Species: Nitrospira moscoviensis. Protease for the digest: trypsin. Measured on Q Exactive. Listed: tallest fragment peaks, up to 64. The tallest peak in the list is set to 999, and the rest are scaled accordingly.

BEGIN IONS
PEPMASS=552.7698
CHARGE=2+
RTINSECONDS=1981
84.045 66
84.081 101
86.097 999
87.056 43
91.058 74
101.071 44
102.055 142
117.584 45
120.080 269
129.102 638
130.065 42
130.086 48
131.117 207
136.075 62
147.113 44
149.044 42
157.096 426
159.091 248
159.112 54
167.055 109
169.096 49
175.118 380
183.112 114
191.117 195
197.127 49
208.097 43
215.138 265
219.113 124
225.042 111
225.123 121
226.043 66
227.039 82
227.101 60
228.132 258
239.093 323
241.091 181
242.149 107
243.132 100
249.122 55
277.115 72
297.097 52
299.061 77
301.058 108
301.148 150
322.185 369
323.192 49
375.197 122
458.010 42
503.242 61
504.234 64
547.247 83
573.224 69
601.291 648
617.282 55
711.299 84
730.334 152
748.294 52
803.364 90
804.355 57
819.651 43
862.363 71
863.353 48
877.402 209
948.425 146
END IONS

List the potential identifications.
1. GVAFEPEAER	99%

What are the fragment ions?
b6+ at 601.291, a2+ at 129.102, b2+ at 157.096, y1+ at 175.118, Imm-F at 120.080, b3+ at 228.132, y7+ at 877.402, b7+ at 730.334, y5++ at 301.148, y8+ at 948.425, Imm-E at 102.055, b4+ at 375.197, Imm-E-H2O at 84.045, y4+ at 504.234

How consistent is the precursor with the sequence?
The m/z calculates to 552.7696, so the error is +0.3 ppm.

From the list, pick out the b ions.
b2, b3, b4, b6 and b7.